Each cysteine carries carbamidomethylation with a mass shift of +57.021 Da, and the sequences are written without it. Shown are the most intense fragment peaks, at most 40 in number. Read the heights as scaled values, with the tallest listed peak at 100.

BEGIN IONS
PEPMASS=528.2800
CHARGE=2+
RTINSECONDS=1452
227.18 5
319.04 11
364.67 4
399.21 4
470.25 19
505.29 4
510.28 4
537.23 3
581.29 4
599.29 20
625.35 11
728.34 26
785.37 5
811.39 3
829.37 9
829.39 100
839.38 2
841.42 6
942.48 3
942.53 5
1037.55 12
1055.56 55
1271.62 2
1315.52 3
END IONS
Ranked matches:
1. LITEEASHR (0.99)
Elemental formula: C44H74N14O16
Error: +4.5 ppm
Matched intensity: 44%
Precursor neutral mass: 1054.545 Da
Marked peaks:
m/z 399.21: y3
m/z 470.25: y4
m/z 599.29: y5
m/z 728.34: y6
m/z 364.67: y6(2+)
m/z 829.37: y7
m/z 581.29: y5-H2O
m/z 1055.56: prec

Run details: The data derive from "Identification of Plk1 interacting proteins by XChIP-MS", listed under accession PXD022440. Sample species: Xenopus laevis. Protease used: trypsin. The instrument was TripleTOF 4600.